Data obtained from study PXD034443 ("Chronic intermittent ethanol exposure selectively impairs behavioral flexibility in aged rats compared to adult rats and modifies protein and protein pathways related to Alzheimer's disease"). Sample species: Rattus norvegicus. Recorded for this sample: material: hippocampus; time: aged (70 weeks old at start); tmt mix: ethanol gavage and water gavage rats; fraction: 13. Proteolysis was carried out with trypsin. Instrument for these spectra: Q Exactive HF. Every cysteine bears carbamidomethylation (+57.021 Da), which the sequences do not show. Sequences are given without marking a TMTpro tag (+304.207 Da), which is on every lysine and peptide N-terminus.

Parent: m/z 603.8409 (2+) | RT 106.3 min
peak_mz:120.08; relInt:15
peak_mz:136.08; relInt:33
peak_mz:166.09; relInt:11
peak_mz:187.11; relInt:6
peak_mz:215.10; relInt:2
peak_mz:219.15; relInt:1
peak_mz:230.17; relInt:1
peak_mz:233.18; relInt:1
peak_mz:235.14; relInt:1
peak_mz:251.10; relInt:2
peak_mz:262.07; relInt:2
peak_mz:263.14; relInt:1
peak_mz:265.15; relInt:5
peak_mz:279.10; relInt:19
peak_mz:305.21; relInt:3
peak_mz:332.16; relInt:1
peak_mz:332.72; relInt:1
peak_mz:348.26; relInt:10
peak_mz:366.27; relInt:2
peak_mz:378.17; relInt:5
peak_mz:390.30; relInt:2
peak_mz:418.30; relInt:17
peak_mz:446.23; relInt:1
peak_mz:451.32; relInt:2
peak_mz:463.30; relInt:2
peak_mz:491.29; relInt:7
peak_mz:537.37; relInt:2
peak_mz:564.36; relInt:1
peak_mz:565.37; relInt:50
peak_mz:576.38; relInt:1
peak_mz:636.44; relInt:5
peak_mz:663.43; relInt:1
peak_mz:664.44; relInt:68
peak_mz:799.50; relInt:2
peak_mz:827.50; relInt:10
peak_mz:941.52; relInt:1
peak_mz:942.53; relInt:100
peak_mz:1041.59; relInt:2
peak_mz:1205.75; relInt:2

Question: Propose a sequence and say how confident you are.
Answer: LFVYDVF [0.99]

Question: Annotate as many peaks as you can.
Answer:
m/z 166.09: y1
m/z 265.15: y2
m/z 418.30: b1
m/z 565.37: b2
m/z 664.44: b3
m/z 827.50: b4
m/z 942.53: b5
m/z 1041.59: b6
m/z 390.30: a1
m/z 537.37: a2
m/z 636.44: a3
m/z 799.50: a4
m/z 187.11: DV-CO internal
m/z 215.10: DV internal
m/z 235.14: VY-CO internal
m/z 251.10: YD-CO internal
m/z 263.14: VY internal
m/z 279.10: YD internal
m/z 378.17: VYD internal
m/z 120.08: immonium F
m/z 136.08: immonium Y
m/z 305.21: cleaved tag

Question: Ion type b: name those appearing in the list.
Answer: b1, b2, b3, b4, b5 and b6.

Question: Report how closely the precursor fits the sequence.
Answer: Error +1.3 ppm vs. calculated m/z 603.8401.